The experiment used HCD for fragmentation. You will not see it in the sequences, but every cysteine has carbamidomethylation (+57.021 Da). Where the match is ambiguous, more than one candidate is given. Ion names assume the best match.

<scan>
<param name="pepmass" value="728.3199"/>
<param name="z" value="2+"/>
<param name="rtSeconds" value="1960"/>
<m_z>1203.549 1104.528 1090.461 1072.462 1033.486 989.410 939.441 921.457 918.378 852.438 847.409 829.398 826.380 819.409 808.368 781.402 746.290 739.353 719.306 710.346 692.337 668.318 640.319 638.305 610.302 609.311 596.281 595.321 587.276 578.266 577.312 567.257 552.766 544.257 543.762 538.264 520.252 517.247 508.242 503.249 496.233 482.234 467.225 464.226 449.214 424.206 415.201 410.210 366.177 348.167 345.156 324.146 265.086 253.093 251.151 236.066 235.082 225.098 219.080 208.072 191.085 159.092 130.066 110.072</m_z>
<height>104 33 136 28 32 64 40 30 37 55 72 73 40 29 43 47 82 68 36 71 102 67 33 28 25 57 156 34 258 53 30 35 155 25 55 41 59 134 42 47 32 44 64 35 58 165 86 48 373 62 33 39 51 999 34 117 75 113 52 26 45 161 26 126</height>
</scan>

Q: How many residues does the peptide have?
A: Its length is 13 residues.

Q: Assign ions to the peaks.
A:
ion	m/z
y2	265.086
y6	746.290
y8	918.378
y9	989.410
y10	1090.461
y11	1203.549
b2	253.093
b3	366.177
b4	467.225
b5	538.264
b7	710.346
b8	847.409
b8^2	424.206
b9	1033.486
b9^2	517.247
b10	1104.528
b10^2	552.766
b11^2	596.281
y10-18	1072.462
b2-18	235.082
b3-18	348.167
b4-18	449.214
b5-18	520.252
b7-18	692.337
b8-18	829.398
b8-18^2	415.201
b9-18^2	508.242
b10-18^2	543.762
b11-18^2	587.276
a2	225.098
a8	819.409
int. SM-28	191.085
int. SM	219.080
int. HL	251.151
int. HW	324.146
int. WAS	345.156
int. ATHW	496.233
immonium H	110.072
immonium W	159.092

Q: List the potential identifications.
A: DHLTAATHWASMD
ID confidence: confident, 99%

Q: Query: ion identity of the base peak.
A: That's b2 at m/z 253.093, in other words the first 2 residues (DH), charge 1+.

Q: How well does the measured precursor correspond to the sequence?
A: The calculated m/z equals 728.3197; accordingly, the error equals +0.3 ppm.